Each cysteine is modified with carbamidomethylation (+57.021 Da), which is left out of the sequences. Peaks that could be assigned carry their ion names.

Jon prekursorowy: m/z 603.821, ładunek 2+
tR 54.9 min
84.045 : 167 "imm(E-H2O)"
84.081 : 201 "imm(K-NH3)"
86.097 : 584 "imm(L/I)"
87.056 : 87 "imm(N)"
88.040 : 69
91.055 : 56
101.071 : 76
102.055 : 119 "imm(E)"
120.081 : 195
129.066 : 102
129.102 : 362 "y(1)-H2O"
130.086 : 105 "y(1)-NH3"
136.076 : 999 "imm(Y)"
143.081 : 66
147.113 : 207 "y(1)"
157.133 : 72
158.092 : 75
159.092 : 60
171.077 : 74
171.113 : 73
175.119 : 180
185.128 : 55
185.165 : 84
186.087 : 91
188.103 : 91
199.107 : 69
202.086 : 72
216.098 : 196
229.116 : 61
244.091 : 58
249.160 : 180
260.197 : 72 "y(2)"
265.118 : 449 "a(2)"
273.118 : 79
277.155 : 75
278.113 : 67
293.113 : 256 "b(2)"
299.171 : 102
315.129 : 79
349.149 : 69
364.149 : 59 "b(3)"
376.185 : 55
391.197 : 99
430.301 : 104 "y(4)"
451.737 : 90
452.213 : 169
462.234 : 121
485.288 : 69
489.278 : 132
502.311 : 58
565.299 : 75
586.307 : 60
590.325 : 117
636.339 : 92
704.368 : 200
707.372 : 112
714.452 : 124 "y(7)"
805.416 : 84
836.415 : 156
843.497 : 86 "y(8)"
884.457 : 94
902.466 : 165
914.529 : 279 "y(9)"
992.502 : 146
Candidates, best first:
1. YEAEGNIGILK (secure, 99%)
Elemental formula: C54H87N13O18
Backbone bonds with an ion: 6 of 10
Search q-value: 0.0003
Species: Segatella baroniae
Observed mass: 1205.627 Da
Order taken from the database: Y1-E2, G5-I7, G8-I9

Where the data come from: The sample under study is from Segatella baroniae B14. Experimental condition: strain: B14; material: cells; medium: M2-B. enzyme=trypsin. These are HCD spectra acquired on Q Exactive HF.